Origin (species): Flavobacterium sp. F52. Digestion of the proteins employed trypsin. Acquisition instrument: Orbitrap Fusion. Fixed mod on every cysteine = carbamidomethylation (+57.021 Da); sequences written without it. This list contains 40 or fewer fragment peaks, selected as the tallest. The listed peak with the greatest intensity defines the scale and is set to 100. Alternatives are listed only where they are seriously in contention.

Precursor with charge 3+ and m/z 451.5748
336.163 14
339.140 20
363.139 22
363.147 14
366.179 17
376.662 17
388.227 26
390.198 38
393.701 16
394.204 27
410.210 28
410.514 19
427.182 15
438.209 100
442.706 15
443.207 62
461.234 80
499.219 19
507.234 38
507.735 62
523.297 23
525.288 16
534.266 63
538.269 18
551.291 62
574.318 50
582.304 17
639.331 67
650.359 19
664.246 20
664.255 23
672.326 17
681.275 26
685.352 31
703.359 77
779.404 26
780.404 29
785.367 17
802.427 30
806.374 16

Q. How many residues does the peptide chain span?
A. A total of 12 residues.

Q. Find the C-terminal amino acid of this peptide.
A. Lysine (K).

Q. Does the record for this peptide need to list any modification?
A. No.

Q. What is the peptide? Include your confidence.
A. GKDHIVEIANEK (near certain, 99%)

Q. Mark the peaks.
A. 438.209: b4 | 461.234: y4 | 703.359: y6 | 534.266: b5-NH3 | 551.291: b5 | 574.318: y5 | 390.198: y3 | 685.352: y6-H2O | 802.427: y7 | 410.210: a4 | 779.404: b7 | 523.297: a5 | 650.359: b6 | 366.179: internal-DHI

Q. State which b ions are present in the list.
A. b4, b5, b6 and b7.

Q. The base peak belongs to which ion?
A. Ion: b4. m/z: 438.209. Corresponds to the first 4 residues (GKDH), charge 1+.

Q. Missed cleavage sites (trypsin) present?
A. 1, namely after K2.

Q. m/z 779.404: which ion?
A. The ion b7 gives the peak at m/z 779.404; it corresponds to the first 7 residues (GKDHIVE), charge 1+.